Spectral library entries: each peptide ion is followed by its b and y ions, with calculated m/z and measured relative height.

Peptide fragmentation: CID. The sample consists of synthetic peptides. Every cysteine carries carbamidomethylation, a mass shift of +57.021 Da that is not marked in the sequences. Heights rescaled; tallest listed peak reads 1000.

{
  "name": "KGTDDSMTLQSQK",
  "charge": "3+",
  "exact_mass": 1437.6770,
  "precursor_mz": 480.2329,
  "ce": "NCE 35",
  "mz": [147.113, 245.635, 275.171, 302.632, 352.701, 362.203, 368.153, 418.221, 461.737, 490.262, 517.225, 519.250, 539.248, 582.764, 603.346, 604.257, 646.793, 704.394, 735.298, 836.345, 949.430],
  "intensity": [53, 79, 26, 290, 579, 526, 79, 605, 158, 1000, 105, 53, 500, 132, 526, 553, 526, 553, 526, 368, 53],
  "label": ["y1", "y4++", "y2", "b6++", "y6++", "y3", "b7++", "y7++", "y8++", "y4", "b5", "y9++", "b10++", "b11++", "y5", "b6", "b12++", "y6", "b7", "b8", "b9"]
}

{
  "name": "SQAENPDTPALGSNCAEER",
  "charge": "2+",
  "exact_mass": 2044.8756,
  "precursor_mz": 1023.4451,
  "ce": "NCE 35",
  "mz": [304.162, 416.178, 433.204, 504.241, 530.221, 602.275, 652.799, 664.272, 742.300, 758.838, 778.315, 815.860, 843.348, 865.347, 880.381, 915.900, 922.368, 979.929, 1011.438, 1035.452, 1106.490, 1124.522, 1181.543, 1203.542, 1268.575, 1304.590, 1382.618, 1419.617, 1516.670, 1542.649, 1613.686, 1630.713, 1742.729, 1759.755, 1871.771],
  "intensity": [20, 30, 20, 30, 130, 10, 20, 70, 70, 100, 90, 90, 320, 80, 30, 120, 570, 30, 50, 190, 90, 190, 40, 1000, 30, 270, 30, 40, 610, 20, 30, 90, 30, 20, 30],
  "label": ["y2", "b4", "y3", "y4", "b5", "y11++", "y12++", "y5", "b7", "y14++", "y6", "y15++", "b8", "y7", "y16++", "y17++", "y8", "y18++", "b10", "y9", "y10", "b11", "b12", "y11", "b13", "y12", "b14", "y13", "y14", "b15", "b16", "y15", "b17", "y16", "b18"]
}

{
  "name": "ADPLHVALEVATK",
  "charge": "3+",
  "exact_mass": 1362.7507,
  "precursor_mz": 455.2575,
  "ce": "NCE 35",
  "mz": [187.071, 352.690, 409.232, 418.266, 547.309, 589.351, 646.864, 660.393],
  "intensity": [100, 20, 20, 10, 10, 1000, 20, 20],
  "label": ["b2", "b7++", "b8++", "y4", "y5", "y11++", "y12++", "y6"]
}

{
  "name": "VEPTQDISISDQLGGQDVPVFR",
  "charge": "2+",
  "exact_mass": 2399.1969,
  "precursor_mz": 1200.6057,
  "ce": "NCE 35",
  "mz": [518.309, 555.277, 617.377, 670.304, 732.404, 765.899, 783.388, 860.462, 870.420, 917.484, 974.505, 983.504, 987.500, 1070.536, 1086.550, 1087.589, 1185.563, 1215.648, 1313.622, 1330.675, 1417.707, 1426.706, 1483.728, 1530.791, 1540.749, 1617.823, 1668.807, 1730.907, 1783.834, 1845.934, 1882.903],
  "intensity": [530, 60, 140, 10, 80, 20, 80, 30, 30, 100, 330, 90, 20, 20, 1000, 190, 30, 80, 40, 110, 520, 90, 30, 90, 10, 300, 30, 50, 50, 40, 240],
  "label": ["y4", "b5", "y5", "b6", "y6", "y14++", "b7", "y7", "b8", "y8", "y9", "b9", "y18++", "b10", "y20++", "y10", "b11", "y11", "b12", "y12", "y13", "b13", "b14", "y14", "b15", "y15", "b16", "y16", "b17", "y17", "b18"]
}

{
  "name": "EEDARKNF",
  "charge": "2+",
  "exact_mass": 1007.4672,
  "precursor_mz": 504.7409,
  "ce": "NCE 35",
  "mz": [318.185, 375.698, 422.201, 440.220, 635.362, 729.353, 750.389],
  "intensity": [333, 556, 1000, 444, 222, 222, 333],
  "label": ["y5++", "y6++", "b7++", "y7++", "y5", "b6", "y6"]
}

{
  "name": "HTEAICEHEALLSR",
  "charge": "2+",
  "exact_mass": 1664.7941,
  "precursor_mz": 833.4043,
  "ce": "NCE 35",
  "mz": [239.114, 262.151, 368.156, 375.235, 413.233, 421.179, 439.194, 477.754, 488.319, 489.709, 552.278, 554.230, 557.769, 559.356, 589.748, 614.311, 649.830, 688.399, 702.832, 712.308, 714.351, 746.348, 764.875, 825.458, 841.351, 954.500, 978.410, 1107.452, 1114.531, 1178.490, 1227.615, 1291.574, 1298.652, 1404.658, 1427.695, 1491.690, 1528.742],
  "intensity": [32, 65, 65, 161, 32, 161, 774, 32, 113, 97, 242, 81, 177, 532, 65, 129, 177, 323, 145, 290, 693, 113, 709, 339, 48, 323, 194, 194, 1000, 177, 484, 210, 339, 161, 823, 81, 65],
  "label": ["b2", "y2", "b3", "y3", "y7++", "b7++", "b4", "y8++", "y4", "b8++", "b5", "b9++", "y9++", "y5", "b10++", "y10++", "y11++", "y6", "b12++", "b6", "y12++", "b13++", "y13++", "y7", "b7", "y8", "b8", "b9", "y9", "b10", "y10", "b11", "y11", "b12", "y12", "b13", "y13"]
}

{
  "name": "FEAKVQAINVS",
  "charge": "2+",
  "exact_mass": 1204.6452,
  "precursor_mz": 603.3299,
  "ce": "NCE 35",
  "mz": [205.118, 277.118, 319.161, 348.155, 432.245, 444.253, 476.250, 501.274, 503.282, 550.809, 575.319, 631.341, 703.377, 730.409, 774.414, 858.504, 887.499, 929.541, 1001.541],
  "intensity": [10, 40, 80, 20, 30, 20, 50, 310, 60, 1000, 60, 30, 130, 10, 70, 10, 380, 70, 100],
  "label": ["y2", "b2", "y3", "b3", "y4", "b8++", "b4", "b9++", "y5", "b10++", "b5", "y6", "b6", "y7", "b7", "y8", "b8", "y9", "b9"]
}

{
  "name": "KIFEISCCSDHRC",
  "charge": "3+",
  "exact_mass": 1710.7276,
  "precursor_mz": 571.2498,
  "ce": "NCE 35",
  "mz": [179.048, 236.608, 242.186, 294.121, 335.150, 417.653, 472.209, 497.668, 518.297, 519.741, 541.184, 563.257, 587.235, 597.726, 631.381, 662.247, 674.267, 689.300, 718.413, 735.782, 767.350, 792.324, 834.298, 994.329, 1081.361, 1240.534],
  "intensity": [40, 20, 10, 10, 30, 20, 70, 30, 40, 20, 120, 70, 20, 130, 40, 100, 40, 30, 30, 1000, 160, 660, 30, 20, 20, 10],
  "label": ["y1", "y3++", "b2", "y4++", "y2", "y6++", "y3", "y7++", "b4", "b8++", "y8++", "b9++", "y4", "y9++", "b5", "y10++", "y5", "b11++", "b6", "y11++", "b12++", "y12++", "y6", "y7", "y8", "b10"]
}

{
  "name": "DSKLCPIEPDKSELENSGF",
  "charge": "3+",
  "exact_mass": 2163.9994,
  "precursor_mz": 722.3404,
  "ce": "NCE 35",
  "mz": [223.108, 302.642, 310.140, 331.161, 351.168, 407.710, 424.183, 444.245, 472.231, 505.743, 520.758, 553.225, 563.257, 578.271, 604.276, 611.783, 642.319, 666.309, 676.304, 685.835, 701.329, 750.356, 781.373, 795.352, 806.898, 814.413, 861.388, 871.419, 882.384, 917.930, 928.441, 943.455, 971.957, 981.977, 1000.467, 1010.479, 1040.508, 1222.559, 1351.601],
  "intensity": [50, 10, 50, 20, 70, 80, 80, 50, 220, 20, 40, 90, 20, 30, 180, 440, 150, 160, 150, 80, 140, 160, 120, 40, 340, 140, 60, 540, 60, 40, 360, 260, 610, 20, 1000, 20, 30, 100, 10],
  "label": ["y2", "b5++", "y3", "b3", "b6++", "b7++", "y4", "b4", "b8++", "y9++", "b9++", "y5", "y10++", "b10++", "b5", "y11++", "b11++", "y6", "y12++", "b12++", "b6", "b13++", "y14++", "y7", "b14++", "b7", "y15++", "b15++", "y8", "y16++", "b16++", "b8", "b17++", "y17++", "b18++", "y9", "b9", "y11", "y12"]
}